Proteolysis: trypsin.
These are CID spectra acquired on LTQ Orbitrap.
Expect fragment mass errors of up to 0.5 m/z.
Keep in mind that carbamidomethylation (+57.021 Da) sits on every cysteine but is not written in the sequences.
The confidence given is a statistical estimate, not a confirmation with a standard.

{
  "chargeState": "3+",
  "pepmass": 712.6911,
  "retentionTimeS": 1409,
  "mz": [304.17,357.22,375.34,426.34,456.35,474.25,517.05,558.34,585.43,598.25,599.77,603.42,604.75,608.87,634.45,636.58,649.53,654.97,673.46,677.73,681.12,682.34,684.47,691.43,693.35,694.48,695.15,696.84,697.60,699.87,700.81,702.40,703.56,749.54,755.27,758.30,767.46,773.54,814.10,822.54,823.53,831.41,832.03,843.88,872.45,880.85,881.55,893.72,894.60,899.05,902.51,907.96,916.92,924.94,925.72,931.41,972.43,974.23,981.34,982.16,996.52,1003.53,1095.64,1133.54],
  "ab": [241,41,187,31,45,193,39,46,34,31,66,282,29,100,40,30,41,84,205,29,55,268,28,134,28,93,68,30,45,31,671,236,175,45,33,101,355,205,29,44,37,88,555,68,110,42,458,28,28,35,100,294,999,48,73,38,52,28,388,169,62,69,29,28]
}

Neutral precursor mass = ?
Using (m/z − 1.00728) × 3, the mass is 2135.051 Da.

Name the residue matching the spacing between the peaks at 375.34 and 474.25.
The residue mass of valine (V) is 99.07, which matches the gap of 98.91.

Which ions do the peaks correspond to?
304.17 = y2+ +ER, 375.34 = y3+ +A, 474.25 = y4+ +V, 702.40 = y6+ +VE, 773.54 = y7+ +A, 902.51 = y8+ +E, 1003.53 = y9+ +T, 931.41 = b8+, 517.05 = b9++ +T, 1133.54 = b10+ +T, 682.34 = b12++ +TE, 767.46 = b14++ +AV, 832.03 = b15++ +E, 881.55 = b16++ +V, 916.92 = b17++ +A, 981.34 = b18++ +E, 357.22 = y3-H2O+, 456.35 = y4-H2O+, 585.43 = y5-H2O+, 684.47 = y6-H2O+, 608.87 = b11-H2O++, 673.46 = b12-H2O++, 872.45 = b16-H2O++, 907.96 = b17-H2O++, 603.42 = y5+ or y11++

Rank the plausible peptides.
RPQGETVYTTTEAVEVAER, 99%

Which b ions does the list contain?
b8, b9, b10, b12, b14, b15, b16, b17 and b18.

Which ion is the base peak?
m/z 916.92 is b17++: the first 17 residues (RPQGETVYTTTEAVEVA), charge 2+.

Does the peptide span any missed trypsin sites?
None were missed.

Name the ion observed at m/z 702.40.
The peak at m/z 702.40 comes from y6+, that is, the last 6 residues (VEVAER), charge 1+.